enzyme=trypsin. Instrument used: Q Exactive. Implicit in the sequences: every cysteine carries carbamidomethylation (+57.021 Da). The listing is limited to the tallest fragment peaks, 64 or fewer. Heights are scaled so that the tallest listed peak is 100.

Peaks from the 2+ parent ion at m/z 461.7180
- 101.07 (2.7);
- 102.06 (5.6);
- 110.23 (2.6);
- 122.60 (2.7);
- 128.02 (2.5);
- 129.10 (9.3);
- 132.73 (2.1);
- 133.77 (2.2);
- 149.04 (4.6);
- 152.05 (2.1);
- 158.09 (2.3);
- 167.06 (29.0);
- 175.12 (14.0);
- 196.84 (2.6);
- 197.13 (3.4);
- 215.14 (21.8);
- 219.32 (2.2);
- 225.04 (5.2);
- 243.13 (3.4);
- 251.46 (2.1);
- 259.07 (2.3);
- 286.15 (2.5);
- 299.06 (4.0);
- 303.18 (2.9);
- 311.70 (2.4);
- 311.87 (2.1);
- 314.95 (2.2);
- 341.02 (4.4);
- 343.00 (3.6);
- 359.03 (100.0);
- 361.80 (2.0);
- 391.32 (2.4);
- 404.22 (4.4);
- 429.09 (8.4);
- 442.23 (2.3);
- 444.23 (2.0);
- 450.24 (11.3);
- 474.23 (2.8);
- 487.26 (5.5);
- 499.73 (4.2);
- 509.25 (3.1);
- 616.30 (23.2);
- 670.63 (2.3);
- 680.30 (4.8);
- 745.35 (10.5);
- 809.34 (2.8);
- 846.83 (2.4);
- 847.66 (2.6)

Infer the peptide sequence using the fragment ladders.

At charge 2+, a precursor m/z of 461.7180 gives a neutral mass of 921.421 Da.

y ladder from the C-terminus, baseline water + proton = 19.018:
y1 175.12: +156.10 = R
y2 303.18: +128.06 = Q
y3 404.22: +101.04 = T
y5 680.30: +276.08 = a gap that fits E + M(+15.99) (order open)
y6 809.34: +129.04 = E
Last y -> MH+ (whole peptide): 113.09 = L/I

Combined: LE{276.08}TQR. These steps give only the mass of each gap. L = Leu or Ile.

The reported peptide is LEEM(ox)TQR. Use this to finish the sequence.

- EM(ox): calculated 276.078, observed 276.08
The peptide's calculated mass is 921.423 Da.

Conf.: secure
Labelled peaks:
ion	m/z
imm Q	101.07
imm E	102.06
y(1)-NH3	158.09
y(1)	175.12
a(2)	215.14
b(2)	243.13
y(2)-NH3	286.15
y(2)	303.18
y(3)	404.22
y(4)-CH4SO	487.26
y(5)-CH4SO	616.30
y(5)	680.30
y(6)-CH4SO	745.35
y(6)	809.34